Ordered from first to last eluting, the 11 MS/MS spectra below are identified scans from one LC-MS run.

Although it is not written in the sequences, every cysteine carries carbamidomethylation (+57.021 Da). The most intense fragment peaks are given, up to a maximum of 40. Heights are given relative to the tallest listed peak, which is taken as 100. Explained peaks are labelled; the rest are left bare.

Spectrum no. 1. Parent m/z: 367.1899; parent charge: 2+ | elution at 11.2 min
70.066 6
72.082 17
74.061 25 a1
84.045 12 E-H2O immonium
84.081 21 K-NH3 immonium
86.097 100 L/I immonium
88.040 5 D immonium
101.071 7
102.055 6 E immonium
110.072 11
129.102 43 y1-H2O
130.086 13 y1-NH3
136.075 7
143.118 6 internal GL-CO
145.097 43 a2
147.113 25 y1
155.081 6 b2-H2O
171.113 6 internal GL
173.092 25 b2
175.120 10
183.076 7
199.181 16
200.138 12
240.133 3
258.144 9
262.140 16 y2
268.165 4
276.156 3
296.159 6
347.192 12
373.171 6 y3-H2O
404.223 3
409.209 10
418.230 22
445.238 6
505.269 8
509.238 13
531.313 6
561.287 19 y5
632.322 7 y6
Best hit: TAGLEDK (prob. 99%)
Mods: none
Elemental formula: C30H52N8O13
Precursor neutral mass: 732.365 Da

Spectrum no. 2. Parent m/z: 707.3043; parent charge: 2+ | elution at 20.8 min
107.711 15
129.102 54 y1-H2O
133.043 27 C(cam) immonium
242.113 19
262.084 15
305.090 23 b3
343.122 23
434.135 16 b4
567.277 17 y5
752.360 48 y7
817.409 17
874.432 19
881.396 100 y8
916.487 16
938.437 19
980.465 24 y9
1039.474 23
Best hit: SGCEVENASSM(ox)VK (prob. 90%)
Mods: oxidation on M11
Elemental formula: C54H92N16O24S2
Precursor neutral mass: 1412.594 Da

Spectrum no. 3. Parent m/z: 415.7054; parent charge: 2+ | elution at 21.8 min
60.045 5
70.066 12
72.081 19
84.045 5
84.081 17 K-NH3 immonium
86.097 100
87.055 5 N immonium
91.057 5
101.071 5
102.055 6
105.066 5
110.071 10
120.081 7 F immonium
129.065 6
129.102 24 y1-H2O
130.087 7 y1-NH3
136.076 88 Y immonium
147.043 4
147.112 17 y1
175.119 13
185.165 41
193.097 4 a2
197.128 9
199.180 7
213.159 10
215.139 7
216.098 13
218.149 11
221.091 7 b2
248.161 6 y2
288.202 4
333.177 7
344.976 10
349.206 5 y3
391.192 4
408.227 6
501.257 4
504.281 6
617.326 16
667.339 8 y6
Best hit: YGNFTTK (prob. 99%)
Mods: none
Elemental formula: C38H55N9O12
Precursor neutral mass: 829.396 Da

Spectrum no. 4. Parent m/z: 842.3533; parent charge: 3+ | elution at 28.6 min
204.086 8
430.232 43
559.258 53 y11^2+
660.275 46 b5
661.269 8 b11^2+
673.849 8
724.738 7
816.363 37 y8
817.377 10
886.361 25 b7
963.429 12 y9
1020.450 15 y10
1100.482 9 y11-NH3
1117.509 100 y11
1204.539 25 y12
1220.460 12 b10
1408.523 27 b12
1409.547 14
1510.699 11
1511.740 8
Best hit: REENMPECSSTSPGFGNNGNGQR (prob. 90%)
Mods: only the fixed ones
Elemental formula: C98H153N35O40S2
Precursor neutral mass: 2524.038 Da

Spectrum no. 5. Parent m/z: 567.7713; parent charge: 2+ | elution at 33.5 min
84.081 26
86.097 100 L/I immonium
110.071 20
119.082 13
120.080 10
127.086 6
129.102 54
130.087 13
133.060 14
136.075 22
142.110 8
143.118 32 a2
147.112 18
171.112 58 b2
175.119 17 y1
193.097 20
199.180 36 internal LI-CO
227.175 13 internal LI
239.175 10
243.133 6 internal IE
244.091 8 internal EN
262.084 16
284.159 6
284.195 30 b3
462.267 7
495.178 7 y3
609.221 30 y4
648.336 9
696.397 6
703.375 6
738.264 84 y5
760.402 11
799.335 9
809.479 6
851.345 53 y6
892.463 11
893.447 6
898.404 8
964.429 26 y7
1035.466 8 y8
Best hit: VALIENCCR (prob. 99%)
Mods: only the fixed ones
Elemental formula: C45H79N15O15S2
Precursor neutral mass: 1133.528 Da

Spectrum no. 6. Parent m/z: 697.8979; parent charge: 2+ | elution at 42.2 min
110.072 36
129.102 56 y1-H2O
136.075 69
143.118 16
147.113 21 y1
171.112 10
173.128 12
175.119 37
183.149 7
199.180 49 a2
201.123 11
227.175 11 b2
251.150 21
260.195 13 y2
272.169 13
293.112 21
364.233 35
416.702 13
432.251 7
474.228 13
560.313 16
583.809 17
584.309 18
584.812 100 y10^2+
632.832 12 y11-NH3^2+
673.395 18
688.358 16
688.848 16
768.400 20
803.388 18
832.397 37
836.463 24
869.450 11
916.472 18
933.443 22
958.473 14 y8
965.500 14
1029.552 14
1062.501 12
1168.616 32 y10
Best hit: IIPLDKDNPELK (prob. 90%)
Mods: none
Elemental formula: C63H107N15O20
Precursor neutral mass: 1393.781 Da
Another precursor seems to contribute: LSNNEYIQSVAR (2+, m/z 697.36): y1 175.119, b2 201.123, y5 560.313, y6 673.395, y7 836.463, y8 965.500

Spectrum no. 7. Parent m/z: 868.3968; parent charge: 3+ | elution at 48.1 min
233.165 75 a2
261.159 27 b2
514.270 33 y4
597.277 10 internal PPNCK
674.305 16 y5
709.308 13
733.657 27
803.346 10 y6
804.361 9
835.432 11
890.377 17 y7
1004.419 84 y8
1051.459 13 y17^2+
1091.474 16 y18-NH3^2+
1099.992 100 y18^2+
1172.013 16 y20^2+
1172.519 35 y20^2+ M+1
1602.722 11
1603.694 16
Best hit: FLGSPPNCKPECLVNSECPQNR (prob. 90%)
Mods: only the fixed ones
Elemental formula: C108H171N33O36S3
Precursor neutral mass: 2602.169 Da

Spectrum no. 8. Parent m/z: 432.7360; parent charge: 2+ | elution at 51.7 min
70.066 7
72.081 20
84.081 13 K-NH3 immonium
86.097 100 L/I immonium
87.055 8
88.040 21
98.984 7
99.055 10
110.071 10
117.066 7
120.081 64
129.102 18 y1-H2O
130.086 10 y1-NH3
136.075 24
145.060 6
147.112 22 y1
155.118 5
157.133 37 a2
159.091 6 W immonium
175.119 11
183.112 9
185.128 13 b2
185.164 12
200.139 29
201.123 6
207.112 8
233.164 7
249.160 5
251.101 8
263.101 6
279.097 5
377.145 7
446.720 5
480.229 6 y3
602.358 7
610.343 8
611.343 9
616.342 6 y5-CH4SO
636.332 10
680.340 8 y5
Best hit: ALSLWM(ox)K (prob. 95%)
Mods: oxidation on M6
Elemental formula: C40H65N9O10S
Precursor neutral mass: 863.457 Da

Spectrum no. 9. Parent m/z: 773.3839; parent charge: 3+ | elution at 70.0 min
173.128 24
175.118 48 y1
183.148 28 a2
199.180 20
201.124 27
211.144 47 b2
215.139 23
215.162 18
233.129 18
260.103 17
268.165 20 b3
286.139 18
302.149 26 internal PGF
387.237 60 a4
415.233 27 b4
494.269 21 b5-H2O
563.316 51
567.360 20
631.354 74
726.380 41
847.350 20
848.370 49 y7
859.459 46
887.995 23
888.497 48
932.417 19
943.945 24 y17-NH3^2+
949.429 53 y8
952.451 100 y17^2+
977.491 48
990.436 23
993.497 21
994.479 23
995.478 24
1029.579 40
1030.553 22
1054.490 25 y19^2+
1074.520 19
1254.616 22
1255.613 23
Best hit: LPGFPLVSVTENDTNDDSKNR (prob. 90%)
Mods: none
Elemental formula: C98H156N28O37
Precursor neutral mass: 2317.130 Da

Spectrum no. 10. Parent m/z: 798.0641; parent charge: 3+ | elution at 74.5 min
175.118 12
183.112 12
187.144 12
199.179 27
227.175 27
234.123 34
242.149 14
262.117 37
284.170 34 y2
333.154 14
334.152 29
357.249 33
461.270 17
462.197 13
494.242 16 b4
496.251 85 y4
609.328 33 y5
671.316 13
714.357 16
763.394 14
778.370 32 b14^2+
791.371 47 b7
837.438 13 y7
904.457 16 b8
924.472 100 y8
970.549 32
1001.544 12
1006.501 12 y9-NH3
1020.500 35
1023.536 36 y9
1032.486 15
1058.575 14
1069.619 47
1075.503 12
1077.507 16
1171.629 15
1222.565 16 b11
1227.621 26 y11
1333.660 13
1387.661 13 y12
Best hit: KM(ox)FAPEALTCGFVSEVLPDHK (prob. 99%)
Mods: oxidation on M2
Elemental formula: C107H166N26O32S2
Precursor neutral mass: 2391.170 Da

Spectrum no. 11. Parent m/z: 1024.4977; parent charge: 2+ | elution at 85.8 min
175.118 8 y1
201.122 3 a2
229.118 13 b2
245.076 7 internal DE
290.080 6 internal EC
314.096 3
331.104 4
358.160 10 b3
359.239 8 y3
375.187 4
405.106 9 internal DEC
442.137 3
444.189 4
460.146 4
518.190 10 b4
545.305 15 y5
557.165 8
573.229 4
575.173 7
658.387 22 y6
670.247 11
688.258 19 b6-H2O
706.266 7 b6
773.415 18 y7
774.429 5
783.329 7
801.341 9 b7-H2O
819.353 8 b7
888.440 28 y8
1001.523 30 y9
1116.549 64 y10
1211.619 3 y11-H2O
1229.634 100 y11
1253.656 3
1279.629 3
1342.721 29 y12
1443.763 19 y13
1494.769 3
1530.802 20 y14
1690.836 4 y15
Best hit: IDECSTILDIDDLGEALR (prob. 99%)
Mods: only the fixed ones
Elemental formula: C85H142N22O34S
Precursor neutral mass: 2046.981 Da

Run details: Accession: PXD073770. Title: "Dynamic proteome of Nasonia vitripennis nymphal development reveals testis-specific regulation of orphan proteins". The material is from Nasonia vitripennis. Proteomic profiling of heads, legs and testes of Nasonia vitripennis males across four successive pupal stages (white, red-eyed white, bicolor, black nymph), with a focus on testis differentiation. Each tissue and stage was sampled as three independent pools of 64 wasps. Peptides were produced with trypsin as the protease. The experiment used Q Exactive HF as its mass spectrometer.